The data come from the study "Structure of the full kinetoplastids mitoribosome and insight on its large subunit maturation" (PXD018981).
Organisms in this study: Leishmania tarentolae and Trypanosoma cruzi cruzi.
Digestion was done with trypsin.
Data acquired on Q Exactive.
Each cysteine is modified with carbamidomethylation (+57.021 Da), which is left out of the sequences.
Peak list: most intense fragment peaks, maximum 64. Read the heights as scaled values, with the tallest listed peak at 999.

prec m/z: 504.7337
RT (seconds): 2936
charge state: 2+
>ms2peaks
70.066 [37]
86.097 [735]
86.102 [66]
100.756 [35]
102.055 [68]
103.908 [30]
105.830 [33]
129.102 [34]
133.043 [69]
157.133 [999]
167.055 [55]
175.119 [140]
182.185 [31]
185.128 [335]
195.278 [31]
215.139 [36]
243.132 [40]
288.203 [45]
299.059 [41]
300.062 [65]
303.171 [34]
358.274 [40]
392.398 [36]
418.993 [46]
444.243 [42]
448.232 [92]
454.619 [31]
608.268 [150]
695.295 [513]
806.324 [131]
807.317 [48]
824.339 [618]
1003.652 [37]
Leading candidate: ALESCCLR [99%]
Modifications: only the fixed ones
Elemental formula: C39H69N13O14S2
Monoisotopic mass: 1007.4528 Da
Explained intensity: 85%
Cleavages seen: 6 of 7
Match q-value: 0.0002
Neutral mass: 1007.453 Da
Order not shown by the fragments: A1-L2
Annotation: immonium L/I = 86.097; immonium E = 102.055; immonium C(cam) = 133.043; a2 = 157.133; y1 = 175.119; b2 = 185.128; int(LE-CO) = 215.139; int(LE) = 243.132; y2 = 288.203; y3 = 448.232; y4 = 608.268; y5 = 695.295; y6-H2O = 806.324; y6-NH3 = 807.317; y6 = 824.339